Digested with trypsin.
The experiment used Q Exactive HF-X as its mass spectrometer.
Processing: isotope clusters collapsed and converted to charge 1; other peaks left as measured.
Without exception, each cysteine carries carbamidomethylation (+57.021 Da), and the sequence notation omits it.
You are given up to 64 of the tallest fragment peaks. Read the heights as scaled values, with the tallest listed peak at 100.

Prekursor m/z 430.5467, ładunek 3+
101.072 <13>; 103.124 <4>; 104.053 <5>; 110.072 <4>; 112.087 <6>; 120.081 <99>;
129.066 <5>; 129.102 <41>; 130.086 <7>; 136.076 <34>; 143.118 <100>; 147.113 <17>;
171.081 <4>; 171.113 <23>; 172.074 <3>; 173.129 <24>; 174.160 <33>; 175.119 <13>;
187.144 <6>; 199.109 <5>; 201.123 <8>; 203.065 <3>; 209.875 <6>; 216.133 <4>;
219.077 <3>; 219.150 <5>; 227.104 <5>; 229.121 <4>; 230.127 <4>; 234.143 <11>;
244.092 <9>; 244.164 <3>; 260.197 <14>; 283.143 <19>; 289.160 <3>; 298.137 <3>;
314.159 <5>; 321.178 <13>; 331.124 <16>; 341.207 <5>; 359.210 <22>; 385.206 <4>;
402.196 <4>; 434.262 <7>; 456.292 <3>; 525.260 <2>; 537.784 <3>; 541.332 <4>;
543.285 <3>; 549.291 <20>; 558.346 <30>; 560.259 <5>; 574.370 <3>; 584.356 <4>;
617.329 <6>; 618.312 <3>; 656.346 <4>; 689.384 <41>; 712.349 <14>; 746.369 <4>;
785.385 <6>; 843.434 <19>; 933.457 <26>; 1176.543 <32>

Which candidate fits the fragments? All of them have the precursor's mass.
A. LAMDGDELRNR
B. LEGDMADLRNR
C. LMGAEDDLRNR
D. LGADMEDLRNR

D. How many b and y ions match? 4 for A, 4 for B, 4 for C and 7 for D.

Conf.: 0.99
Interpreted peaks:
y1: 175.119
y2: 289.160
y4: 558.346
y7: 933.457
y9^2+: 560.259
y10: 1176.543
b2: 171.113
y5-17: 656.346
y6-17: 785.385
a2: 143.118
int GAD: 244.092
imm(M): 104.053
imm(R-17): 112.087